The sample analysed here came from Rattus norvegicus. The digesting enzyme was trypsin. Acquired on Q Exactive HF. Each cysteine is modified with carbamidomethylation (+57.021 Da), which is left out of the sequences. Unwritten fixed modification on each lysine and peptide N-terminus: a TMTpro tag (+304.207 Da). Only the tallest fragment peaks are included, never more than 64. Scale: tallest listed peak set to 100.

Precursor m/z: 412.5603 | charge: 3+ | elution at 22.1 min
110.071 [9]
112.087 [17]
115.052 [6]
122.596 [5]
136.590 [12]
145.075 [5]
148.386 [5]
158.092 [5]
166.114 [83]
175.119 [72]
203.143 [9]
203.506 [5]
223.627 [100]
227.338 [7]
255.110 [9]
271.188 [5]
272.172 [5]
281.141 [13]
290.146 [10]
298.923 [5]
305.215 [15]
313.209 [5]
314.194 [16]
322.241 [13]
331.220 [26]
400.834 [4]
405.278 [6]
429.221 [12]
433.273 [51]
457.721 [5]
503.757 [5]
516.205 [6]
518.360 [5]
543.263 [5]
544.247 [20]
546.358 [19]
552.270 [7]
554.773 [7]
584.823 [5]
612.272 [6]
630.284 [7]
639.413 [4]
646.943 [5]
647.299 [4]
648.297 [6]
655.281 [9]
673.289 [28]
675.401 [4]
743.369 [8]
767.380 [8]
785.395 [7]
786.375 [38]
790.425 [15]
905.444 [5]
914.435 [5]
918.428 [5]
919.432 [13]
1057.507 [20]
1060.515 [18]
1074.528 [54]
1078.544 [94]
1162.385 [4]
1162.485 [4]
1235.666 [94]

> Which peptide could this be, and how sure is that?
QLEDDRR
Match confidence: 99%
Next best: -

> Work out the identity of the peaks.
mz,ion
112.087,immonium R-NH3
158.092,y1-NH3+
166.114,y2++
175.119,y1+
223.627,y3++
281.141,y4++
305.215,whole tag
313.209,y2-H2O+
314.194,y2-NH3+
331.220,y2+
405.278,a1+
429.221,y3-NH3+
433.273,b1+
516.205,EDDR internal
518.360,a2+
543.263,y4-H2O+
544.247,y4-NH3+
546.358,b2+
673.289,y5-NH3+
675.401,b3+
785.395,y6-H2O+
786.375,y6-NH3+
790.425,b4+
1235.666,precursor+

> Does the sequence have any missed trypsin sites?
The chain stayed uncut after R6, which makes 1.

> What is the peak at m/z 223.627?
That's y3++ at m/z 223.627, in other words the last 3 residues (DRR), charge 2+.

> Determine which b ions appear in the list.
b1, b2, b3 and b4.